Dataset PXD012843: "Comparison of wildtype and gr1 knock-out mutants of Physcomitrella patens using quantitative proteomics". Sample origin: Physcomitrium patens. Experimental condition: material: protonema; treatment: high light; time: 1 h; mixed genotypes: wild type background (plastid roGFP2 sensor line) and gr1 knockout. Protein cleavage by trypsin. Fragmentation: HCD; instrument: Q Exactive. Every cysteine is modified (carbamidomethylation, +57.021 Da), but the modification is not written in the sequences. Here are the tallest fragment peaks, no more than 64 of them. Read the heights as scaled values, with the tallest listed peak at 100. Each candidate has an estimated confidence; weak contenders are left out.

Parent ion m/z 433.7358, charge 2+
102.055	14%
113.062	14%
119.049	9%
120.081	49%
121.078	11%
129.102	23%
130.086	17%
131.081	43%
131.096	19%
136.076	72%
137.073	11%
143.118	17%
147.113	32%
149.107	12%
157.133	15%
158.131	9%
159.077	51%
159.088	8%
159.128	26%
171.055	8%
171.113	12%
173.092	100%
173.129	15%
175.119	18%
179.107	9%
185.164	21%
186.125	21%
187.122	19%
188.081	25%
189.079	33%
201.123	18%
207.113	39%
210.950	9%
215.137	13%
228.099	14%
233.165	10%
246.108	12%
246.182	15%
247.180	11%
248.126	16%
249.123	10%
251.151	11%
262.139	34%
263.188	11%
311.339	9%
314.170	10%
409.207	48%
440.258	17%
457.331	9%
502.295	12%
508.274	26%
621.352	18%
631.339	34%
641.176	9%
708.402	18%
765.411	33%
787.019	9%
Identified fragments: 159.077 -> b2, 120.081 -> F immonium, 409.207 -> y3, 131.081 -> a2, 262.139 -> y2, 765.411 -> y7, 147.113 -> y1, 508.274 -> y4, 129.102 -> y1-H2O, 621.352 -> y5, 708.402 -> y6, 130.086 -> y1-NH3, 228.099 -> b3-H2O, 246.108 -> b3
Best match: TGSLVFDK
Chance of being right: 99%
Close rivals: none close
Modifications: none | Formula: C39H63N9O13 | Precursor error: +2.9 ppm | Share of listed intensity explained: 35% | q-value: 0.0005 | Precursor neutral mass: 865.457 Da